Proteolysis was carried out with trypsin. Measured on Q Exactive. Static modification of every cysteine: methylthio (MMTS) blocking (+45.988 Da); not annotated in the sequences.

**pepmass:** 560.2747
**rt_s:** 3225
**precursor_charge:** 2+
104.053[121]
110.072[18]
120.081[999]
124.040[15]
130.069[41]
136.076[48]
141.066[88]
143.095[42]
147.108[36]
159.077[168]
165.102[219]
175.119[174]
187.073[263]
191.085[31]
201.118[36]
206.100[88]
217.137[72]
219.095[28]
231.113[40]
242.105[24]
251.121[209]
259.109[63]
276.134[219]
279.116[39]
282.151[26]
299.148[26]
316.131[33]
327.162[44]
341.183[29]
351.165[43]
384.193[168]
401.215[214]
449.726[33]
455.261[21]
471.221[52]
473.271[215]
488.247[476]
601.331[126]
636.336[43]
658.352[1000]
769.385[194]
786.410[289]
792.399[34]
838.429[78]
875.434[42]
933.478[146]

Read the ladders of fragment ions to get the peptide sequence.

Given a precursor m/z of 560.2747 and a charge of 2+, the neutral mass equals 1118.535 Da.

y ladder (C-terminus first), start = water + proton (19.018):
y1 175.119: +156.101 = R
y3 401.215: +226.096 = a gap that could be E + P
y4 488.247: +87.032 = S
y5 601.331: +113.084 = L/I
y6 658.352: +57.021 = G
y7 786.410: +128.058 = Q
y8 933.478: +147.068 = F
Subtract the last y ion from the whole peptide (MH+): 186.06 = a gap that could be W, or A + D, or E + G

Partial sequence: <186.06>FQGLS<226.096>R. Any L could be I.

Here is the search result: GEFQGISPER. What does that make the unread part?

GE accounts for the 186.06 gap (calc. 186.064).
PE accounts for the 226.096 gap (calc. 226.095).
The whole peptide comes to 1118.536 Da, against 1118.535 measured.

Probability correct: 0.99
Annotation: 175.119 -> y1 +R, 401.215 -> y3 +PE, 488.247 -> y4 +S, 601.331 -> y5 +I, 658.352 -> y6 +G, 786.410 -> y7 +Q, 933.478 -> y8 +F, 187.073 -> b2 +GE, 471.221 -> y4-NH3, 769.385 -> y7-NH3, 316.131 -> b3-H2O, 159.077 -> a2, 276.134 -> int FQ, 120.081 -> imm. F